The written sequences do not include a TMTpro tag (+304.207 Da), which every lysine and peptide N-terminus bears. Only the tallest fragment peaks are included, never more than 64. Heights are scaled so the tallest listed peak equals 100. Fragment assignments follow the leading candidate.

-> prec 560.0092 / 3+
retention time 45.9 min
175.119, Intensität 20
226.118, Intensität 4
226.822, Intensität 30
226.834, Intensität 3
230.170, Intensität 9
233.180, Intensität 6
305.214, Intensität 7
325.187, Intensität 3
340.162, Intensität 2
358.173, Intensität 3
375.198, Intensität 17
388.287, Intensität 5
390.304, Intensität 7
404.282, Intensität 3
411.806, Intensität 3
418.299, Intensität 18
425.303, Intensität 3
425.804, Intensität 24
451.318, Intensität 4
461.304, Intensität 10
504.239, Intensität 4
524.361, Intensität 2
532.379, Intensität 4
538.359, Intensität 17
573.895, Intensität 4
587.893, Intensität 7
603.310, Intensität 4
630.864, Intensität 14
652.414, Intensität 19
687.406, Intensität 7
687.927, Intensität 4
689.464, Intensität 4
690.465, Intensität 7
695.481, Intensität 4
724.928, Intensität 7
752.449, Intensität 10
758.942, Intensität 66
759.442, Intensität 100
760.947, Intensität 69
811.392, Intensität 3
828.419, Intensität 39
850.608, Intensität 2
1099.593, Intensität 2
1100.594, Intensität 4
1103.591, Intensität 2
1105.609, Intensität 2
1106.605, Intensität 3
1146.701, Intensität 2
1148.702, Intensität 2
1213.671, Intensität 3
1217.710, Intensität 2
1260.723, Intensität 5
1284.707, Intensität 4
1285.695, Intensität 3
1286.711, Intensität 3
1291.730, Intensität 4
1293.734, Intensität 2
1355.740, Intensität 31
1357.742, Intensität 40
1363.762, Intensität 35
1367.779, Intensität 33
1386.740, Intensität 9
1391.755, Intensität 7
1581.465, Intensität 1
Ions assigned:
* 175.119 = y1
* 305.214 = cleaved tag
* 325.187 = int PQV
* 358.173 = y3-NH3
* 375.198 = y3
* 390.304 = a1
* 418.299 = b1
* 425.804 = b2^2+
* 504.239 = y4
* 538.359 = b4^2+
* 587.893 = b5^2+
* 603.310 = y5
* 630.864 = y8^2+
* 652.414 = b6^2+
* 687.927 = b7^2+
* 752.449 = b8^2+
* 811.392 = y7-NH3
* 828.419 = y7
* 1260.723 = y8
Possible identities: {"IKPQVEAER": 0.99}
Chemical formula: C62[13C]14H130N16[15N]4O21
Calculated monoisotopic mass: 1677.0070 Da
Bond coverage: 7 of 8
From protein: Protein translocase subunit SecA (secA, Q6MR29)
Protein positions: 524-532
Protein's organism: Bdellovibrio bacteriovorus
Residues the ladder does not order: P3-Q4

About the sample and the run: Source species: Bdellovibrio bacteriovorus HD100. Sample conditions: strain: HD100 and K-12 MG1655; material: cell pellet; genotype: wild type; medium: Ca/HEPES buffer. Digestion of the proteins employed trypsin. Run on Orbitrap Fusion Lumos.